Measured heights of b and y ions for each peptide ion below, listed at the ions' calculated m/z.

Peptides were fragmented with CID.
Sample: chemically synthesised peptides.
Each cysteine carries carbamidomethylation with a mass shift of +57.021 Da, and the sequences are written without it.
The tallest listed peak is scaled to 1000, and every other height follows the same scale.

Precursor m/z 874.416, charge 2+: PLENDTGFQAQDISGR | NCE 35
BEGIN PEAKS
319.172	274 <y3>
340.187	125 <b3>
432.257	399 <y4>
454.230	121 <b4>
511.257	16 <y9++>
547.283	454 <y5>
569.257	550 <b5>
590.291	13 <y11++>
647.805	21 <y12++>
670.304	97 <b6>
675.342	443 <y6>
704.826	23 <y13++>
727.326	60 <b7>
746.379	855 <y7>
769.348	109 <y14++>
825.890	37 <y15++>
874.394	2 <b8>
874.438	2 <y8>
1002.453	201 <b9>
1021.506	402 <y9>
1073.490	121 <b10>
1078.528	894 <y10>
1179.575	1000 <y11>
1201.548	145 <b11>
1294.602	264 <y12>
1316.575	293 <b12>
1408.645	375 <y13>
1429.659	220 <b13>
1516.691	64 <b14>
1537.688	197 <y14>
1573.713	15 <b15>
1650.772	17 <y15>
END PEAKS

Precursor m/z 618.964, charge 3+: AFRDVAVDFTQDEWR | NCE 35
BEGIN PEAKS
175.119	13 <y1>
181.103	13 <y2++>
188.111	3 <b3++>
219.113	18 <b2>
295.158	18 <b5++>
303.138	31 <y4++>
330.677	33 <b6++>
361.198	313 <y2>
367.167	89 <y5++>
375.214	37 <b3>
380.211	111 <b7++>
417.691	263 <y6++>
437.725	202 <b8++>
490.241	300 <y3>
491.225	330 <y7++>
511.259	326 <b9++>
548.738	286 <y8++>
561.783	506 <b10++>
589.309	267 <b5>
598.273	292 <y9++>
605.268	1000 <y4>
625.812	45 <b11++>
633.791	48 <y10++>
660.346	321 <b6>
683.325	269 <y11++>
733.326	702 <y5>
747.847	329 <b13++>
759.415	567 <b7>
818.889	60 <y13++>
834.374	497 <y6>
840.886	213 <b14++>
874.442	421 <b8>
892.424	39 <y14++>
981.442	95 <y7>
1021.510	173 <b9>
1096.469	111 <y8>
1122.558	91 <b10>
1195.538	6 <y9>
1266.575	1 <y10>
1494.686	3 <b13>
END PEAKS

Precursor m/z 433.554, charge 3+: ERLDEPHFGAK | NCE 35
BEGIN PEAKS
138.089	2 <y3++>
143.579	1 <b2++>
147.113	38 <y1>
200.121	4 <b3++>
218.150	8 <y2>
275.171	46 <y3>
280.153	88 <y5++>
286.151	13 <b2>
322.156	5 <b5++>
328.679	1000 <y6++>
370.682	9 <b6++>
393.201	64 <y7++>
399.235	6 <b3>
422.240	270 <y4>
439.212	58 <b7++>
450.714	6 <y8++>
507.256	12 <y9++>
512.746	42 <b8++>
514.262	367 <b4>
541.257	135 <b9++>
559.299	102 <y5>
576.775	224 <b10++>
643.305	728 <b5>
656.352	33 <y6>
740.357	19 <b6>
785.394	2 <y7>
877.416	8 <b7>
1024.485	1 <b8>
END PEAKS

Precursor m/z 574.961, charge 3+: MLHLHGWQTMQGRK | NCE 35
BEGIN PEAKS
191.599	6 <b3++>
245.132	60 <b2>
248.141	8 <b4++>
303.214	15 <y2>
310.171	33 <y5++>
316.671	47 <b5++>
345.181	39 <b6++>
360.235	175 <y3>
360.695	175 <y6++>
382.191	324 <b3>
424.724	118 <y7++>
438.221	128 <b7++>
488.294	662 <y4>
495.275	164 <b4>
502.250	366 <b8++>
517.764	109 <y8++>
546.274	637 <y9++>
552.774	338 <b9++>
614.804	893 <y10++>
618.294	221 <b10++>
619.334	425 <y5>
632.334	128 <b5>
671.346	845 <y11++>
682.324	31 <b11++>
689.355	55 <b6>
710.834	10 <b12++>
720.382	336 <y6>
739.875	1000 <y12++>
788.885	77 <b13++>
796.417	207 <y13++>
848.441	93 <y7>
875.435	87 <b7>
1003.493	58 <b8>
1034.520	20 <y8>
1091.542	41 <y9>
1104.541	6 <b9>
1228.600	17 <y10>
1235.581	5 <b10>
1341.684	1 <y11>
1363.640	1 <b11>
END PEAKS

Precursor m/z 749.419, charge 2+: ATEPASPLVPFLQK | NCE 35
BEGIN PEAKS
275.171	10 <y2>
302.135	11 <b3>
388.255	13 <y3>
399.187	6 <b4>
470.225	31 <b5>
471.295	23 <y8++>
514.811	25 <y9++>
535.324	7 <y4>
550.329	3 <y10++>
557.257	137 <b6>
598.856	1000 <y11++>
632.377	811 <y5>
654.309	18 <b7>
663.377	150 <y12++>
713.901	5 <y13++>
731.445	90 <y6>
767.393	20 <b8>
844.529	12 <y7>
866.462	447 <b9>
941.582	503 <y8>
963.515	4 <b10>
1028.614	142 <y9>
1099.651	27 <y10>
1110.583	11 <b11>
1196.704	180 <y11>
1223.667	27 <b12>
1325.746	6 <y12>
1351.726	21 <b13>
END PEAKS

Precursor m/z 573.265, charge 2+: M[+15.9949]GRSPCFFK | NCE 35
BEGIN PEAKS
205.064	10 <b2>
273.129	11 <b5++>
294.181	436 <y2>
301.144	14 <y4++>
349.670	43 <y5++>
353.144	103 <b6++>
361.165	95 <b3>
393.186	9 <y6++>
426.678	357 <b7++>
441.250	255 <y3>
448.197	94 <b4>
471.237	30 <y7++>
499.747	60 <y8++>
500.212	264 <b8++>
545.250	87 <b5>
601.280	48 <y4>
698.333	238 <y5>
705.281	365 <b6>
785.365	248 <y6>
852.349	1000 <b7>
941.466	7 <y7>
998.488	33 <y8>
999.418	898 <b8>
END PEAKS

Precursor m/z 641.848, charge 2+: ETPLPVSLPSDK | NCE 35
BEGIN PEAKS
231.098	28 <b2>
262.140	15 <y2>
328.150	7 <b3>
349.172	12 <y3>
373.208	3 <y7++>
421.735	183 <y8++>
441.234	81 <b4>
446.225	344 <y4>
478.277	6 <y9++>
526.803	936 <y10++>
538.287	5 <b5>
559.309	87 <y5>
577.327	17 <y11++>
637.356	1 <b6>
646.341	22 <y6>
724.388	10 <b7>
745.409	22 <y7>
837.472	43 <b8>
842.462	1000 <y8>
934.524	4 <b9>
955.546	14 <y9>
1021.556	1 <b10>
1052.599	205 <y10>
1136.583	11 <b11>
1153.646	2 <y11>
END PEAKS

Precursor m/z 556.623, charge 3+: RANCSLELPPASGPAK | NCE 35
BEGIN PEAKS
218.150	4 <y2>
228.146	11 <b2>
230.132	2 <y5++>
251.613	1 <b4++>
265.650	2 <y6++>
295.129	9 <b5++>
314.177	18 <y7++>
315.203	8 <y3>
342.188	4 <b3>
351.671	43 <b6++>
362.703	792 <y8++>
372.224	21 <y4>
416.193	185 <b7++>
419.245	116 <y9++>
459.256	50 <y5>
472.735	1000 <b8++>
483.766	24 <y10++>
502.219	11 <b4>
521.261	211 <b9++>
530.293	25 <y6>
540.308	35 <y11++>
569.787	5 <b10++>
589.251	28 <b5>
605.306	29 <b11++>
627.346	112 <y7>
648.822	19 <b12++>
663.840	5 <y13++>
677.333	10 <b13++>
702.335	50 <b6>
720.861	29 <y14++>
724.399	873 <y8>
756.380	6 <y15++>
761.378	42 <b15++>
831.378	229 <b7>
837.483	71 <y9>
944.462	271 <b8>
966.525	53 <y10>
1079.609	1 <y11>
1209.604	1 <b11>
END PEAKS

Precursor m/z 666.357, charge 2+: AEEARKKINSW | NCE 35
BEGIN PEAKS
201.087	69 <b2>
205.097	62 <y1>
292.129	124 <y2>
324.179	18 <y5++>
330.130	44 <b3>
343.185	53 <b6++>
388.227	140 <y6++>
401.167	29 <b4>
406.172	93 <y3>
407.233	93 <b7++>
463.775	259 <b8++>
466.277	25 <y7++>
501.796	749 <y8++>
519.256	126 <y4>
520.796	670 <b9++>
557.268	609 <b5>
564.312	1000 <b10++>
566.317	873 <y9++>
647.351	290 <y5>
685.363	417 <b6>
775.446	122 <y6>
813.458	665 <b7>
926.542	494 <b8>
931.547	48 <y7>
1002.584	60 <y8>
1040.585	138 <b9>
1127.617	13 <b10>
1131.627	70 <y9>
1260.670	2 <y10>
END PEAKS